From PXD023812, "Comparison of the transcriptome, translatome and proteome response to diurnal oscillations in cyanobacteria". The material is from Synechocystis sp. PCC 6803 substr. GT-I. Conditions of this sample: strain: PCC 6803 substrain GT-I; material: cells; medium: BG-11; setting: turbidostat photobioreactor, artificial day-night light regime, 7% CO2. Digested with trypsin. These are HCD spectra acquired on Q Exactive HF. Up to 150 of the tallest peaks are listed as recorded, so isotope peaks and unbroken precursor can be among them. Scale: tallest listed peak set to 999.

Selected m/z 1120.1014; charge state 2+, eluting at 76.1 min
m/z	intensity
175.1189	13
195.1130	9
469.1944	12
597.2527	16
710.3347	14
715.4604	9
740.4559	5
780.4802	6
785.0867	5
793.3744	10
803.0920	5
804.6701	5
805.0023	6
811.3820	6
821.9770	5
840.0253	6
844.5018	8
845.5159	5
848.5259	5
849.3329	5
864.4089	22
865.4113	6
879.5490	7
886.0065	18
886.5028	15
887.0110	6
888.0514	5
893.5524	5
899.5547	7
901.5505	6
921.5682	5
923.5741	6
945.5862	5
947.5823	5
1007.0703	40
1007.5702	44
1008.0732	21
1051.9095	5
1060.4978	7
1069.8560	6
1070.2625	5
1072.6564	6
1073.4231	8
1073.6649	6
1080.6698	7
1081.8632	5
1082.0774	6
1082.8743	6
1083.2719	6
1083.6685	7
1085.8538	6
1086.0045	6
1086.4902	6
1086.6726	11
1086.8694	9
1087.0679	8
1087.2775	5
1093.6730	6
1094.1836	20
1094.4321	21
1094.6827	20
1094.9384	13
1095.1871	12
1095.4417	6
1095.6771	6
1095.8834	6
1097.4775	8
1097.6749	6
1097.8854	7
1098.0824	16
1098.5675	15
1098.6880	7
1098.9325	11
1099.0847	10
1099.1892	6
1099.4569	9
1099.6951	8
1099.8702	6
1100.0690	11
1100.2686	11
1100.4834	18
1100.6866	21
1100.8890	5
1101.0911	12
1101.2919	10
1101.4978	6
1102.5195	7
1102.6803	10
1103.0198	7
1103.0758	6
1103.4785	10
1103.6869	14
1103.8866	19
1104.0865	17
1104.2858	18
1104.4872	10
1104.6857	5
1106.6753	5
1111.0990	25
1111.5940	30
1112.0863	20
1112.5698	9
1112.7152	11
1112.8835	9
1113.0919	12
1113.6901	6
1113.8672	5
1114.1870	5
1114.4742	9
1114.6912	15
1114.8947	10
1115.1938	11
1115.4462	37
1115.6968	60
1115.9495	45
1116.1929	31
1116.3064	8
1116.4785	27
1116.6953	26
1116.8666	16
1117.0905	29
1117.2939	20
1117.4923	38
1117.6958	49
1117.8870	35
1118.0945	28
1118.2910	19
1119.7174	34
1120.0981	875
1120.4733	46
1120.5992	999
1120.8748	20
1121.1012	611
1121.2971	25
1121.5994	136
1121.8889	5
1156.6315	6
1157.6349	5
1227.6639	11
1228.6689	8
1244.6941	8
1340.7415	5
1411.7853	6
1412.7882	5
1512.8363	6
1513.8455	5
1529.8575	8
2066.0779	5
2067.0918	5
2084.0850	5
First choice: [-17.0265]-QDLEQLTAIATVEEILASRR - high, 90%
Modified residues: cyclisation to pyroglutamate on the N-terminus
Calculated monoisotopic mass: 2238.1856 Da
Protein match: MorR protein (morR, P72730)
Position in protein: 194-213
Taxon: Synechocystis sp.
Precursor neutral mass: 2238.188 Da
Annotated peaks: y1 at 175.1189 | y6 at 715.4604 | y7 at 844.5018 | y11 at 1244.6941 | y14 at 1529.8575 | y15++ at 821.9770 | y16++ at 886.0065 | y18++ at 1007.0703 | b4 at 469.1944 | b5 at 597.2527 | b6 at 710.3347 | b7 at 811.3820 | y10-NH3 at 1156.6315 | y11-NH3 at 1227.6639 | y12-NH3 at 1340.7415 | y13-NH3 at 1411.7853 | y14-NH3 at 1512.8363 | b7-H2O at 793.3744 | b8-H2O at 864.4089 | parent-H2O++ at 1111.0990 | parent++ at 1120.0981 | b8-H2O isotope at 865.4113 | y16++ isotope at 886.5028 | y16++ 2nd isotope at 887.0110 | y18++ isotope at 1007.5702 | y18++ 2nd isotope at 1008.0732 | parent-H2O++ isotope at 1111.5940 | parent-H2O++ 2nd isotope at 1112.0863 | parent++ isotope at 1120.5992 | parent++ 2nd isotope at 1121.1012 | parent++ 3rd isotope at 1121.5994 | y10-NH3 isotope at 1157.6349 | y11-NH3 isotope at 1228.6689 | y13-NH3 isotope at 1412.7882 | y14-NH3 isotope at 1513.8455